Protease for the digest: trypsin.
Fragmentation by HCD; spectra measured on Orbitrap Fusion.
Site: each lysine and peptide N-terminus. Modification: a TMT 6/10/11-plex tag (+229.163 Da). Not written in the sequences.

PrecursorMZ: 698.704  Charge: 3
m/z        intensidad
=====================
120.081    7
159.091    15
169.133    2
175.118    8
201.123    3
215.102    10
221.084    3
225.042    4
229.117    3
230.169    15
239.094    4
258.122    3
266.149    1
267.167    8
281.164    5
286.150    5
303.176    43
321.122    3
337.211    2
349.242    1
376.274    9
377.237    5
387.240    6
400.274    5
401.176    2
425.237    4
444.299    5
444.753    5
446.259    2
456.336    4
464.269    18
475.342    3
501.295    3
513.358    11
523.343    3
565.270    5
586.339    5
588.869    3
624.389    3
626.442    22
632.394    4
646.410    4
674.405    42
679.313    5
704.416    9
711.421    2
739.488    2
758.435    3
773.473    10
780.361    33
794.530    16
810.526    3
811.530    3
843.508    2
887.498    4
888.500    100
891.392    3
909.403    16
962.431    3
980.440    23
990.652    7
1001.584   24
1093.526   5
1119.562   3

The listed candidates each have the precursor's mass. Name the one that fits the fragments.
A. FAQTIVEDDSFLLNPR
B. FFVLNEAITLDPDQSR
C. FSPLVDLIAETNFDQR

Result: C, FSPLVDLIAETNFDQR. b and y ions matched: 2 for A, 2 for B and 14 for C.

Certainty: 0.99
Interpreted peaks: [(120.081, "Imm-F"), (175.118, "y1"), (201.123, "int. DL-CO"), (215.102, "int. VD"), (229.117, "int. DL"), (230.169, "cleaved tag"), (286.150, "y2-NH3"), (303.176, "y2"), (349.242, "a1"), (377.237, "b1"), (401.176, "y3-NH3"), (425.237, "int. PLVD"), (446.259, "b2-H2O"), (464.269, "b2"), (565.270, "y4"), (646.410, "a4"), (674.405, "b4"), (679.313, "y5"), (773.473, "b5"), (780.361, "y6"), (888.500, "b6"), (891.392, "y7-H2O"), (909.403, "y7"), (962.431, "y8-H2O"), (980.440, "y8"), (1001.584, "b7"), (1093.526, "y9")]